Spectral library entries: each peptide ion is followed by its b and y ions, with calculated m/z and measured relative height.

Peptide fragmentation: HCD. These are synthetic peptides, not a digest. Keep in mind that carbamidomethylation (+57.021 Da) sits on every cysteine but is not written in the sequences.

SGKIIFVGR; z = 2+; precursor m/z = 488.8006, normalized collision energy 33
145.06	2	b_2
175.12	7	y_1
232.14	4	y_2
273.16	20	b_3
331.21	7	y_3
386.24	34	b_4
416.77	6	y_7²⁺
445.28	3	y_8²⁺
478.28	42	y_4
499.32	5	b_5
591.36	100	y_5
646.39	1	b_6
704.45	69	y_6
832.54	3	y_7

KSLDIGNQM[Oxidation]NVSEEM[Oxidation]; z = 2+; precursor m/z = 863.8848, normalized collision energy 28
166.05	100	y_1
295.10	75	y_2
424.14	12	y_3
444.25	16	b_4
511.17	53	y_4
557.33	52	b_5
608.80	12	b_11²⁺
610.24	12	y_5
781.36	34	b_14²⁺
856.45	15	b_8
1003.49	10	b_9
1117.53	16	b_10
1216.60	44	b_11
1303.63	17	b_12
1432.67	15	b_13

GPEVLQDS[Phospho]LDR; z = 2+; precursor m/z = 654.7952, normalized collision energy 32
155.08	39	b_2
175.12	37	y_1
284.12	100	b_3
290.15	7	y_2
383.19	21	b_4
403.23	6	y_3
496.28	10	b_5
570.23	9	y_4
624.34	6	b_6
626.28	9	y_10²⁺
685.26	8	y_5
926.40	48	y_7
1025.47	19	y_8
1154.51	9	y_9

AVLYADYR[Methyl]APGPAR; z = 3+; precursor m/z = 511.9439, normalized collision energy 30
171.11	24	b_2
175.12	6	y_1
284.20	6	b_3
451.25	70	y_8²⁺
497.28	6	y_5
508.77	9	y_9²⁺
544.29	35	y_10²⁺
568.32	4	y_6
625.82	74	y_11²⁺
682.36	100	y_12²⁺

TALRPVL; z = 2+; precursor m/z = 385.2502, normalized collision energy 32
132.10	10	y_1
173.09	22	b_2
221.64	3	b_4²⁺
231.17	1	y_2
270.17	4	b_5²⁺
328.22	13	y_3
442.28	11	b_4
484.32	27	y_4
539.33	2	b_5
597.41	100	y_5
638.40	7	b_6
668.45	48	y_6

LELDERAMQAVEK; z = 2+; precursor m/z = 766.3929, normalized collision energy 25
147.11	49	y_1
243.13	33	b_2
276.16	74	y_2
356.22	7	b_3
375.22	22	y_3
446.26	18	y_4
466.75	5	y_8²⁺
471.24	15	b_4
531.27	89	y_9²⁺
543.77	23	b_9²⁺
574.32	10	y_5
579.28	45	b_10²⁺
588.79	7	y_10²⁺
628.82	8	b_11²⁺
645.33	75	y_11²⁺
693.34	9	b_12²⁺
705.36	7	y_6
709.85	11	y_12²⁺
756.39	9	b_6
776.40	5	y_7
827.43	5	b_7
932.50	6	y_8
958.47	16	b_8
1061.54	15	y_9
1086.52	25	b_9
1157.56	44	b_10
1176.57	9	y_10
1256.63	100	b_11
1289.65	11	y_11
1385.67	54	b_12

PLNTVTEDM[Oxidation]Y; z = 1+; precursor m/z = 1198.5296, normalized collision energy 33
211.14	32	b_2
325.19	99	b_3
329.12	16	y_2
426.23	100	b_4
444.14	14	y_3
525.30	30	b_5
626.35	17	b_6
674.23	15	y_5
755.39	11	b_7
870.42	39	b_8
1017.46	5	b_9

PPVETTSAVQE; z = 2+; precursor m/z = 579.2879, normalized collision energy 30
148.06	67	y_1
276.12	30	y_2
294.18	16	b_3
375.19	3	y_3
423.22	11	b_4
524.27	8	b_5
625.32	5	b_6
712.35	15	b_7
783.39	100	b_8
882.46	68	b_9
1010.52	12	b_10

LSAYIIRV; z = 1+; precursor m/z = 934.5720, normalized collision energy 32
201.12	3	b_2
272.16	19	b_3
274.19	13	y_2
387.27	9	y_3
435.22	100	b_4
500.36	6	y_4
548.31	56	b_5
661.39	10	b_6
663.42	5	y_5
734.46	7	y_6
817.49	51	b_7

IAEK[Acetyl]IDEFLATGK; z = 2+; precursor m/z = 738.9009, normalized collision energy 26
147.11	3	y_1
185.13	27	b_2
204.13	20	y_2
305.18	28	y_3
314.17	11	b_3
376.22	30	y_4
484.28	46	b_4
489.30	13	y_5
582.32	20	y_10²⁺
597.36	14	b_5
636.37	16	y_6
646.84	34	y_11²⁺
682.36	20	y_12²⁺
712.39	4	b_6
765.41	14	y_7
841.43	3	b_7
880.44	100	y_8
988.50	8	b_8
993.53	88	y_9
1101.58	4	b_9
1163.63	32	y_10
1172.62	3	b_10
1273.67	2	b_11
1292.67	24	y_11
1363.71	10	y_12